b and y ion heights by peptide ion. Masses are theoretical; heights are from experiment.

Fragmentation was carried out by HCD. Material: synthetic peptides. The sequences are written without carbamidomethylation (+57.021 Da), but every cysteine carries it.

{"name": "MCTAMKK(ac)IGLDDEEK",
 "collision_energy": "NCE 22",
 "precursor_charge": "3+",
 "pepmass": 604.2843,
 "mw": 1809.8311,
 "data": [[147.113,3,"y1"],[276.155,4,"y2"],[292.078,27,"b2"],[374.672,1,"y6(2+)"],[393.126,4,"b3"],[405.198,1,"y3"],[447.206,12,"b7(2+)"],[459.724,3,"y8(2+)"],[464.163,3,"b4"],[503.748,11,"b8(2+)"],[520.225,4,"y4"],[532.258,4,"b9(2+)"],[544.777,3,"y9(2+)"],[588.801,3,"b10(2+)"],[595.204,2,"b5"],[608.825,4,"y10(2+)"],[635.252,8,"y5"],[674.345,9,"y11(2+)"],[709.863,17,"y12(2+)"],[748.336,7,"y6"],[760.387,100,"y13(2+)"],[768.349,2,"b13(2+)"],[805.357,36,"y7"],[840.403,42,"y14(2+)"],[893.404,5,"b7"],[918.441,7,"y8"],[1006.488,1,"b8"]]}

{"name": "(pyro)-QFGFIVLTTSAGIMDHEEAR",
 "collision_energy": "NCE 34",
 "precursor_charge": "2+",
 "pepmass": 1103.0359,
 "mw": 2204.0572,
 "data": [[175.119,9,"y1"],[246.156,9,"y2"],[259.108,4,"b2"],[375.199,6,"y3"],[463.198,100,"b4"],[504.241,6,"y4"],[564.759,5,"y10(2+)"],[576.282,87,"b5"],[641.300,60,"y5"],[675.350,37,"b6"],[709.322,4,"y13(2+)"],[756.327,8,"y6"],[765.865,5,"y14(2+)"],[788.434,5,"b7"],[887.368,16,"y7"],[889.482,6,"b8"],[1000.452,7,"y8"],[1057.473,30,"y9"],[1128.510,18,"y10"],[1215.542,30,"y11"],[1316.590,39,"y12"],[1417.638,61,"y13"],[1530.722,48,"y14"],[1629.790,23,"y15"]]}

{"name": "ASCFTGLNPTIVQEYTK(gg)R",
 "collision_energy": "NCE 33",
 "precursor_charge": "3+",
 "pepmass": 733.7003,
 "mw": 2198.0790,
 "data": [[159.076,14,"b2"],[175.119,15,"y1"],[319.107,16,"b3"],[341.188,6,"y4(2+)"],[417.257,7,"y2"],[466.175,6,"b4"],[518.305,20,"y3"],[674.865,24,"y10(2+)"],[681.368,48,"y4"],[737.329,7,"b7"],[810.410,67,"y5"],[851.372,11,"b8"],[867.463,5,"y14(2+)"],[938.469,92,"y6"],[1037.537,100,"y7"],[1150.621,34,"y8"],[1251.669,13,"y9"],[1348.722,52,"y10"],[1462.765,8,"y11"]]}